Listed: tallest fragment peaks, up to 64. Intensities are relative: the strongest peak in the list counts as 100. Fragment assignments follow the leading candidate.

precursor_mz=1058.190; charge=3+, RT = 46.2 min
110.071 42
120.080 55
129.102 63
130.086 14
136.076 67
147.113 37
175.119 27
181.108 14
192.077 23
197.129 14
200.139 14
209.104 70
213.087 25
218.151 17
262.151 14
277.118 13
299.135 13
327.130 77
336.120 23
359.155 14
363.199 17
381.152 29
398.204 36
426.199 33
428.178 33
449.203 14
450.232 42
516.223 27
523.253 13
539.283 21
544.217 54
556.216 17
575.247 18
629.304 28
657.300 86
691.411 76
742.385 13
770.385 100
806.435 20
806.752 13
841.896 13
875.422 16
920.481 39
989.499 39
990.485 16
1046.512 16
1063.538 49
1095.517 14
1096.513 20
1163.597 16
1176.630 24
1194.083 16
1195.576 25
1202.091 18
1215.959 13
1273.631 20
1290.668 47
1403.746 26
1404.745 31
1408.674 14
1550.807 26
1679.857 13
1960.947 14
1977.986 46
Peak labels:
  175.119 y1
  262.151 y2
  363.199 y3
  450.232 y4
  691.411 y6
  806.435 y7
  920.481 y8
  1063.538 y9
  1176.630 y10
  1290.668 y11
  1403.746 y12
  1550.807 y13
  1679.857 y14
  1977.986 y17
  989.499 y17²⁺
  1202.091 y21²⁺
  209.104 b2
  381.152 b4
  544.217 b5
  657.300 b6
  770.385 b7
  1096.513 b10
  1195.576 b11
  1046.512 y9-NH3
  1273.631 y11-NH3
  1960.947 y17-NH3
  181.108 a2
  516.223 a5
  629.304 a6
  742.385 a7
  197.129 int VP
  213.087 int PD
  277.118 int EF
  299.135 int PSN
  327.130 int PDN
  336.120 int GDY
  398.204 int NVPS
  426.199 int PDNV
  428.178 int PSNE
  449.203 int GDYI
  523.253 int PDNVP
  575.247 int PSNEF
  110.071 Imm-H
  120.080 Imm-F
  136.076 Imm-Y
  1404.745 y12+i
Call: AHGDYILPDNVPSNEFLNLE(me)NDKISTSR [0.90]
PTMs: methylation on E20
Formula: C138H214N38O48
Order not fixed by the main ion series: A1-H2, G3-D4, P8-N10, P12-N14, K23-I24

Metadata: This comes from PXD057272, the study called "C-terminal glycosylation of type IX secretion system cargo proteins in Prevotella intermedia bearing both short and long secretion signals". The sample derives from Prevotella intermedia ATCC 25611 = DSM 20706. Recorded for this sample: strain: ATCC 25611; medium: brain-heart infusion and tryptic soy broth with hemin, vitamin K and cysteine; time: 24 h growth. Protease: trypsin. Tandem mass spectra were obtained on Orbitrap Fusion Lumos.